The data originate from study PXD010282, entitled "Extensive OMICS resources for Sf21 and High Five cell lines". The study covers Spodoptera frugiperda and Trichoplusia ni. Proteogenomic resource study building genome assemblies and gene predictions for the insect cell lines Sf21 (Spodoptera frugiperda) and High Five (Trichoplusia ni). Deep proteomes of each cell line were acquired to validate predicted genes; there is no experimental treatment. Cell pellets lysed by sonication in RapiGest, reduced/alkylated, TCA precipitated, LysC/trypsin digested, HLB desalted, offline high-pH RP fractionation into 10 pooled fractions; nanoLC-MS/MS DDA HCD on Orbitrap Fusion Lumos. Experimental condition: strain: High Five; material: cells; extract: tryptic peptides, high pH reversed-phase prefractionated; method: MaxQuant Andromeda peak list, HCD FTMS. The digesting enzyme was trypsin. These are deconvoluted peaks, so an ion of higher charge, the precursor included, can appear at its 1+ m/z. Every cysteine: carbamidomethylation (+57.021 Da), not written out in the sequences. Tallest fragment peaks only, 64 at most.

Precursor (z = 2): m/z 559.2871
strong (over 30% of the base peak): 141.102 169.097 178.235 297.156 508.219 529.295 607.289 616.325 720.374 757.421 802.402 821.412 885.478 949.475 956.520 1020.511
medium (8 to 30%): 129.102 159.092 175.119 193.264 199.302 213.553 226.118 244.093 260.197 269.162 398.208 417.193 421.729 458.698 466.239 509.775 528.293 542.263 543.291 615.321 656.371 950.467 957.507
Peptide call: PAQTLVDM(+15.99)AR
P(correct): 0.99
Could also be: none close
Calculated monoisotopic mass: 1116.5597 Da | Mass error: -0.1 ppm | Cleavages seen: 7 of 9 | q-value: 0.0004 | Residues the ladder does not order: D7-A9
Interpreted peaks:
175.119: y1
508.219: y4
607.289: y5
720.374: y6
821.412: y7
949.475: y8
1020.511: y9
169.097: b2
297.156: b3
398.208: b4
543.291: y5-CH4SO
656.371: y6-CH4SO
757.421: y7-CH4SO
885.478: y8-CH4SO
466.239: y8-H2O^2
956.520: y9-CH4SO
141.102: a2
269.162: a3